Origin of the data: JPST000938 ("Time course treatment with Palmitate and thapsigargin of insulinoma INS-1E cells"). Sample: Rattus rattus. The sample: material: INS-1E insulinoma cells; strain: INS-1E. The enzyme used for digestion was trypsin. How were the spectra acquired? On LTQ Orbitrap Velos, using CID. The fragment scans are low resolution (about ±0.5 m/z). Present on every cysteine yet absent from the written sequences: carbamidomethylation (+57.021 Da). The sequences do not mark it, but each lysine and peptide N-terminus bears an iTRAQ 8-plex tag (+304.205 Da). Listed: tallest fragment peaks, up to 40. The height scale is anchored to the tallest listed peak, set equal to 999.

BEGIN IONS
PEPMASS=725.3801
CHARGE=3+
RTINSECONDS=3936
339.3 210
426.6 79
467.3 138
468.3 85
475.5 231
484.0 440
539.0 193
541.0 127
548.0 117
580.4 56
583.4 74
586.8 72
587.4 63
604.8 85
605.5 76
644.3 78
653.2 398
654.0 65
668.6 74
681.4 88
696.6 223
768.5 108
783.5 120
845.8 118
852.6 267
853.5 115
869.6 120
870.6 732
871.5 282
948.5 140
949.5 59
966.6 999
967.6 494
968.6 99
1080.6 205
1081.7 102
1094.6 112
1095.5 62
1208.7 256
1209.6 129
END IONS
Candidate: YDLSSPIQPTSTLYER, 99%
Mods: only the fixed ones; Theoretical neutral mass: 2173.1210 Da; Error: -1.1 ppm; Share of listed intensity explained: 77%; From protein: Transmembrane protein 214 (Tmem214, A1L1L2); Residues: 45-60; Order not fixed by the main ion series: Y1-D2, L3-S4, P6-I7, Y14-R16
Peak assignments: 467.3 [y3] | 484.0 [y8^2] | 539.0 [y9-18^2] | 541.0 [b7^2] | 548.0 [y9^2] | 580.4 [y4] | 583.4 [b2] | 604.8 [b8^2 or y10^2] | 653.2 [y11^2] | 668.6 [a3] | 681.4 [y5] | 696.6 [y12^2 or b3] | 768.5 [y6] | 783.5 [b4] | 852.6 [b5-18] | 853.5 [b5-18 13C] | 869.6 [y7] | 870.6 [b5] | 871.5 [b5 13C] | 948.5 [y8-18] | 966.6 [y8] | 1080.6 [b7] | 1081.7 [b7 13C] | 1094.6 [y9] | 1095.5 [y9 13C] | 1208.7 [b8] | 1209.6 [b8 13C]